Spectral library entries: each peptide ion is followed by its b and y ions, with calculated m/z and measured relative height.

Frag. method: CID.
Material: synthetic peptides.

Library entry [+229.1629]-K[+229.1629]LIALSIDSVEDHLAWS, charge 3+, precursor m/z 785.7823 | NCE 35
407.302 11 b3(2+)
442.820 5 b4(2+)
499.362 16 b5(2+)
542.878 21 b6(2+)
599.420 16 b7(2+)
613.309 5 y5
656.934 68 b8(2+)
679.815 16 y12(2+)
700.512 16 b2
728.336 11 y6
736.357 90 y13(2+)
749.984 47 b10(2+)
771.875 11 y14(2+)
814.505 32 b11(2+)
872.019 100 b12(2+)
940.548 26 b13(2+)
997.717 21 b5
1032.609 84 b15(2+)
1043.479 5 y9

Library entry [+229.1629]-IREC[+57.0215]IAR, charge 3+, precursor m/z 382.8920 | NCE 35
175.119 40 y1
180.124 2 y3(2+)
246.156 49 y2
250.181 25 b2(2+)
260.139 5 y4(2+)
314.703 17 b3(2+)
324.660 10 y5(2+)
343.254 35 b1
359.240 55 y3
394.718 21 b4(2+)
402.711 13 y6(2+)
451.260 51 b5(2+)
486.779 100 b6(2+)
499.355 5 b2
519.271 24 y4
628.398 6 b3
648.313 10 y5
788.429 1 b4
901.513 1 b5

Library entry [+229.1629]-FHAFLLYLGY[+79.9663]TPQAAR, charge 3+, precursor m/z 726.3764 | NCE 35
246.156 2 y2
257.652 2 b2(2+)
293.171 1 b3(2+)
317.193 3 y3
322.180 1 y6(2+)
366.705 11 b4(2+)
377.239 6 b1
423.247 42 b5(2+)
443.695 2 y7(2+)
445.252 2 y4
472.205 6 y8(2+)
479.789 46 b6(2+)
514.298 5 b2
528.747 20 y9(2+)
542.305 24 y5
561.321 70 b7(2+)
585.335 5 b3
610.279 16 y10(2+)
617.863 38 b8(2+)
643.352 18 y6
646.374 51 b9(2+)
666.821 9 y11(2+)
732.403 6 b4
767.888 10 b10(2+)
796.897 20 y13(2+)
818.412 21 b11(2+)
832.416 2 y14(2+)
845.487 10 b5
866.939 10 b12(2+)
886.382 26 y7
930.968 2 b13(2+)
943.403 100 y8
958.571 12 b6
966.487 7 b14(2+)
1002.005 10 b15(2+)
1056.487 21 y9
1121.635 6 b7
1219.551 6 y10
1234.719 2 b8

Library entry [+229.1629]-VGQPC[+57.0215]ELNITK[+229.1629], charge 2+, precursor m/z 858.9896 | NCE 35
329.239 15 b1
376.276 14 y1
386.260 16 b2
477.323 27 y2
514.319 58 b3
590.407 11 y3
602.334 5 y8(2+)
611.371 2 b4
704.450 21 y4
771.402 8 b5
817.534 24 y5
900.445 20 b6
946.577 7 y6
1013.529 11 b7
1106.608 4 y7
1127.572 15 b8
1203.661 100 y8
1240.656 16 b9
1331.719 2 y9
1341.703 9 b10
1388.740 27 y10

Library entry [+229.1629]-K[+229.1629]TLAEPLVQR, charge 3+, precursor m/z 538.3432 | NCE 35
175.119 9 y1
294.218 9 b1(2+)
303.178 4 y2
306.695 2 y5(2+)
344.742 18 b2(2+)
371.216 1 y6(2+)
401.284 30 b3(2+)
402.246 9 y3
436.802 23 b4(2+)
463.277 3 y8(2+)
501.323 100 b5(2+)
515.330 2 y4
549.850 25 b6(2+)
587.428 3 b1
606.392 71 b7(2+)
612.383 60 y5
655.926 48 b8(2+)
719.955 34 b9(2+)
741.425 7 y6
801.560 1 b3
812.462 23 y7
872.597 2 b4
925.547 4 y8
1001.640 3 b5
1026.594 2 y9

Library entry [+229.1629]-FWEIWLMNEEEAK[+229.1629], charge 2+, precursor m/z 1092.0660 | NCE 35
376.276 13 y1
377.239 18 b1
447.313 18 y2
563.318 19 b2
576.355 14 y3
692.361 100 b3
705.398 18 y4
805.445 80 b4
834.441 12 y5
948.484 45 y6
991.524 57 b5
1079.524 26 y7
1104.608 42 b6
1192.608 58 y8
1235.648 23 b7
1349.691 8 b8
1378.687 79 y9
1478.734 10 b9
1491.771 33 y10
1607.777 8 b10
1620.814 14 y11
1736.819 10 b11
1806.893 15 y12
1807.856 19 b12

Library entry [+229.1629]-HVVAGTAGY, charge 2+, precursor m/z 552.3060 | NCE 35
182.081 5 y1
239.103 7 y2
310.140 7 y3
318.705 3 b4(2+)
347.216 5 b5(2+)
367.229 2 b1
397.740 20 b6(2+)
411.187 8 y4
433.258 23 b7(2+)
461.769 100 b8(2+)
466.298 8 b2
468.209 9 y5
539.246 16 y6
565.366 28 b3
636.403 19 b4
638.314 4 y7
693.424 6 b5
794.472 23 b6
865.509 10 b7
922.531 6 b8

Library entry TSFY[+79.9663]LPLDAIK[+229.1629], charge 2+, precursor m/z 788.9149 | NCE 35
336.155 2 b3
376.276 47 y1
489.360 21 y2
499.826 2 y7(2+)
560.397 14 y3
579.185 14 b4
621.341 2 y8(2+)
675.424 23 y4
692.269 40 b5
694.875 13 y9(2+)
738.391 2 y10(2+)
885.561 100 y6
902.406 8 b7
998.645 14 y7
1017.433 6 b8
1088.470 11 b9
1201.554 19 b10
1241.674 2 y8

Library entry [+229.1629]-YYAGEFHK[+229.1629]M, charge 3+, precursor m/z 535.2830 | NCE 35
322.691 42 y3(2+)
393.234 2 b1
396.225 63 y4(2+)
460.747 3 y5(2+)
489.257 3 y6(2+)
507.316 100 y2
524.776 5 y7(2+)
549.266 27 b7(2+)
556.297 5 b2
606.308 3 y8(2+)
627.334 7 b3
644.375 34 y3
684.355 8 b4
791.444 5 y4
813.398 80 b5
960.466 49 b6

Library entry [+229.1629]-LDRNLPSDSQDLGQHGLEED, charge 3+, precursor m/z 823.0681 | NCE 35
307.695 1 b3(2+)
364.716 2 b4(2+)
421.258 2 b5(2+)
458.281 5 b2
513.301 1 b7(2+)
562.235 4 y5
570.814 63 b8(2+)
614.382 2 b3
620.776 4 y11(2+)
664.292 2 y12(2+)
678.359 7 b10(2+)
699.294 13 y6
721.805 1 y13(2+)
728.425 1 b4
735.873 100 b11(2+)
765.321 1 y14(2+)
792.415 16 b12(2+)
841.509 3 b5
884.374 35 y8
938.562 1 b6
953.484 18 b15(2+)
981.995 3 b16(2+)
997.458 14 y9
1005.462 4 y18(2+)
1025.594 1 b7
1038.537 4 b17(2+)
1112.485 2 y10
1140.621 3 b8
1327.576 8 y12
1470.739 1 b11

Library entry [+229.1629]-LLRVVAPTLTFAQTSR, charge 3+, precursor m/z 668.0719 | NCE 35
262.151 2 y2
306.723 15 b3(2+)
343.254 6 b1
356.258 5 b4(2+)
363.199 3 y3
405.792 9 b5(2+)
441.310 14 b6(2+)
456.338 7 b2
489.837 8 b7(2+)
491.257 11 y4
540.361 27 b8(2+)
561.301 8 y10(2+)
562.294 29 y5
596.903 24 b9(2+)
612.439 3 b3
646.354 5 y12(2+)
647.426 49 b10(2+)
695.888 7 y13(2+)
709.363 36 y6
711.508 15 b4
720.961 24 b11(2+)
756.479 34 b12(2+)
773.939 2 y14(2+)
810.576 55 b5
820.508 26 b13(2+)
830.481 14 y15(2+)
871.032 7 b14(2+)
881.613 17 b6
914.548 15 b15(2+)
923.495 100 y8
1024.542 9 y9
1079.714 6 b8
1121.595 24 y10
1192.798 9 b9
1291.700 2 y12
1293.846 3 b10
1390.769 2 y13
1440.914 1 b11
1511.951 1 b12

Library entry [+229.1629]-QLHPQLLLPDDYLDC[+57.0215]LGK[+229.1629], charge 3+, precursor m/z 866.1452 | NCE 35
304.690 3 b3(2+)
353.710 1 y4(2+)
358.229 4 b1
376.276 7 y1
417.245 37 b5(2+)
433.297 20 y2
471.313 9 b2
473.787 47 b6(2+)
530.329 100 b7(2+)
546.381 9 y3
586.871 47 b8(2+)
608.372 36 b3
692.911 7 b10(2+)
705.424 2 b4
706.412 16 y4
712.850 21 y10(2+)
750.425 17 b11(2+)
769.392 8 y11(2+)
821.439 21 y5
825.934 1 y12(2+)
831.956 17 b12(2+)
833.483 6 b5
888.498 14 b13(2+)
934.523 10 y6
946.012 10 b14(2+)
946.567 18 b6
995.032 14 y15(2+)
1026.027 11 b15(2+)
1059.651 7 b7
1082.569 21 b16(2+)
1097.586 7 y7
1111.080 8 b17(2+)
1172.735 26 b8
1212.613 6 y8
1327.640 2 y9
1424.693 55 y10
1537.777 6 y11
1650.861 1 y12

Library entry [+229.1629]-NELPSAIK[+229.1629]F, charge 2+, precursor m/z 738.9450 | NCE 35
344.213 12 b1
446.279 2 y6(2+)
473.256 67 b2
523.344 19 y2
586.340 60 b3
636.428 8 y3
656.405 36 b8(2+)
683.393 2 b4
707.465 7 y4
770.425 3 b5
794.497 6 y5
841.462 10 b6
891.550 100 y6
954.546 11 b7
1004.634 26 y7
1133.677 7 y8

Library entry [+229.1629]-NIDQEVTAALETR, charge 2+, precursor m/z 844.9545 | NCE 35
276.167 15 y2
344.213 23 b1
405.209 3 y3
430.745 2 y8(2+)
457.297 14 b2
518.293 4 y4
572.324 100 b3
589.330 9 y5
616.810 2 y11(2+)
660.367 7 y6
673.352 2 y12(2+)
700.383 12 b4
761.415 15 y7
829.425 40 b5
860.484 23 y8
928.494 20 b6
989.526 11 y9
1029.541 10 b7
1100.578 27 b8
1117.585 86 y10
1171.616 19 b9
1232.612 31 y11
1284.700 10 b10
1345.696 12 y12
1413.742 18 b11
1514.790 4 b12